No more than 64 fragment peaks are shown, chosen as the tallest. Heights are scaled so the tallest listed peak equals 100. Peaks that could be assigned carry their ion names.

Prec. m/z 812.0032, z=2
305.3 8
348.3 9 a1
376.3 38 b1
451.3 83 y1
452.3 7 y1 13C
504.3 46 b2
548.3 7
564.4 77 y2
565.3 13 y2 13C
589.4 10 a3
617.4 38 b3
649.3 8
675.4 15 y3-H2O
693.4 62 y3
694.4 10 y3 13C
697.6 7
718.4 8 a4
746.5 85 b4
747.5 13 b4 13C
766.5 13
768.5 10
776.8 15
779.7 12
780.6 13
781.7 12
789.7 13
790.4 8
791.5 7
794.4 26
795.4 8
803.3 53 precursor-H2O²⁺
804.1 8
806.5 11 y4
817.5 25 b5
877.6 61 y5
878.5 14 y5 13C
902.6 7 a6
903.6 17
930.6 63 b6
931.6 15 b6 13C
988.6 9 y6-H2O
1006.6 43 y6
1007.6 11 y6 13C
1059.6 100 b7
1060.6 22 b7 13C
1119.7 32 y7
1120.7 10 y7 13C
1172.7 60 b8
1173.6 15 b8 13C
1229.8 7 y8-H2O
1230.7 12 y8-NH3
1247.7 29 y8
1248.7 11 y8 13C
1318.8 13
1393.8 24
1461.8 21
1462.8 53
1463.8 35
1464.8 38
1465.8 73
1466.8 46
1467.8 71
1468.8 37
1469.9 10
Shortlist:
1. [TMTpro]-AQLEALELK[TMTpro] 99%
Elemental formula: C61[13C]14H129N13[15N]4O21
Mass error: +1.1 ppm
Share of listed intensity explained: 65%
Cleavages seen: 8 of 8
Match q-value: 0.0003
Protein's organism: Homo sapiens
Measured neutral mass: 1621.992 Da
Order not fixed by the main ion series: none

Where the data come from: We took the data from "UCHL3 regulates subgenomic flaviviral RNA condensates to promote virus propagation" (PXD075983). Organism of origin: Homo sapiens. Experimental condition: strain: HEK293; material: streptavidin pulldown of cell lysate; extract: biotinylated proteins (BASU proximity labelling, streptavidin enrichment); mixed conditions: ZIKV sfRNA-BoxB or control RNA motif, Zika virus or mock infection. Proteolysis was carried out with trypsin. Recorded with CID fragmentation (instrument: Q Exactive HF). MS2 resolution: low (0.5 m/z tolerance).